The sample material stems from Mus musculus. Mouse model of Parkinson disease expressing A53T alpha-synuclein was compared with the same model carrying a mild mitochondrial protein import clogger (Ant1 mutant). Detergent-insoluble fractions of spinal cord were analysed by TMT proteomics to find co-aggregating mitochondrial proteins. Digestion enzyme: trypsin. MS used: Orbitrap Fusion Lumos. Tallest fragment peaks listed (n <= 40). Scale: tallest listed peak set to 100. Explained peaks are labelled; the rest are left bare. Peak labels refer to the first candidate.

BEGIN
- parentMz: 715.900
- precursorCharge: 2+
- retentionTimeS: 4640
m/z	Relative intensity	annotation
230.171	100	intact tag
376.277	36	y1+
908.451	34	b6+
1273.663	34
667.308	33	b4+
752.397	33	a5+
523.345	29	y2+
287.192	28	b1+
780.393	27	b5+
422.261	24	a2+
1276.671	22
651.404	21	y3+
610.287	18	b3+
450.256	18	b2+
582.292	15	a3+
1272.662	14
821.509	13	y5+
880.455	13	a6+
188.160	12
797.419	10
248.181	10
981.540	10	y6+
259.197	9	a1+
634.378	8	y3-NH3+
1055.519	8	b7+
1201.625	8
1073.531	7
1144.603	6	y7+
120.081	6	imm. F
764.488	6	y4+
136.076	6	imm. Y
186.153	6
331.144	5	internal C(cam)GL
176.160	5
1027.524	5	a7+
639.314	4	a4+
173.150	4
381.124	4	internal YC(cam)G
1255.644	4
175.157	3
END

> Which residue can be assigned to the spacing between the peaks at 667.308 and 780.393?
The residue matching the gap of 113.085 is leucine or isoleucine (L/I), residue mass 113.084.

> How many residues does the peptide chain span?
It contains 8 residues.

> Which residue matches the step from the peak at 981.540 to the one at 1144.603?
It works out to 163.063, which fits tyrosine (Y) (residue mass 163.063).

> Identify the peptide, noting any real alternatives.
(tmt)-GYC(cam)GLQFK(tmt) (0.99)

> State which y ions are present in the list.
y1, y2, y3, y4, y5, y6 and y7.

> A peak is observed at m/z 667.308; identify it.
m/z 667.308, ion b4+, the first 4 residues (GYCG), charge 1+.

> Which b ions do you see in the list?
b1, b2, b3, b4, b5, b6 and b7.